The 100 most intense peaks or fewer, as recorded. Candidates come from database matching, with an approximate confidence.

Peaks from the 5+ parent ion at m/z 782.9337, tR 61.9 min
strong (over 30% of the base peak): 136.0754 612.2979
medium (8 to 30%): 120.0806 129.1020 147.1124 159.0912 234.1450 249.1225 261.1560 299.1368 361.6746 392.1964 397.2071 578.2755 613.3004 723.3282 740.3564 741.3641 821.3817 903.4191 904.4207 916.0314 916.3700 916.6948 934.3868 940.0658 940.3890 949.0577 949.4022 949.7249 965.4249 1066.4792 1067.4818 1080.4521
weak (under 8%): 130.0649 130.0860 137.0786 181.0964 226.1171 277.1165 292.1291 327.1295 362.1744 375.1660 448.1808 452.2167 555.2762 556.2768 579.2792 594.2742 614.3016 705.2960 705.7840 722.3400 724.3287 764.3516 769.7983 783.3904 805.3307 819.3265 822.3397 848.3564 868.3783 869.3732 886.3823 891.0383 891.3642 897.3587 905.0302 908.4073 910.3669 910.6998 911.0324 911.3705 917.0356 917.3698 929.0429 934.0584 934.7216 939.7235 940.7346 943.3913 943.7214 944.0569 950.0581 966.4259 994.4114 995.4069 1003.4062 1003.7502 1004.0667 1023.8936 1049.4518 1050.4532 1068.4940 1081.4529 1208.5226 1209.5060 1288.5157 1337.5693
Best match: FEGNCAEQDGSGWWM[Oxidation]NKCHAGHLNGVYYQGGTYSK
Match confidence: uncertain, 60%
Lower-ranked matches: FEGNCAEQDGSGW[Oxidation]WMNKCHAGHLNGVYYQGGTYSK, outside chance, 10%; FEGNCAEQDGSGWW[Oxidation]MNKCHAGHLNGVYYQGGTYSK, outside chance, 10%
Observed mass: 3909.632 Da
Explained peaks under the best match: 120.0806 [Imm-F]; 129.1020 [y1-18]; 130.0860 [y1-17]; 136.0754 [Imm-Y]; 137.0786 [Imm-Y 13C]; 147.1124 [y1]; 159.0912 [Imm-W]; 234.1450 [y2]; 249.1225 [a2]; 277.1165 [b2]; 292.1291 [internal YQ]; 361.6746 [y7-18(2+)]; 362.1744 [y7-18(2+) 13C]; 397.2071 [y3]; 448.1808 [b4]; 452.2167 [y8(2+)]; 555.2762 [y5]; 556.2768 [y5 13C]; 612.2979 [y6]; 613.3004 [y6 13C]; 614.3016 [y6 13C2]; 722.3400 [y7-18]; 723.3282 [y7-17]; 724.3287 [y7-17 13C]; 740.3564 [y7]; 741.3641 [y7 13C]; 903.4191 [y8]; 904.4207 [y8 13C]; 916.0314 [b25(3+)]; 916.3700 [b25(3+) 13C]; 949.0577 [b26(3+)]; 1003.4062 [b27(3+)]; 1049.4518 [y9-17]; 1050.4532 [y9-17 13C]; 1066.4792 [y9]; 1067.4818 [y9 13C]; 1068.4940 [y9 13C2]

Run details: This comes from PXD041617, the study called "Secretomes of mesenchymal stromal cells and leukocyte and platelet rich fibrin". In terms of species, the sample is from Homo sapiens. Recorded for this sample: material: L-PRF conditioned medium; extract: conditioned medium, 3 kDa ultrafiltration. Protease used: trypsin. The instrument was LTQ Orbitrap Elite, and the fragmentation method was HCD.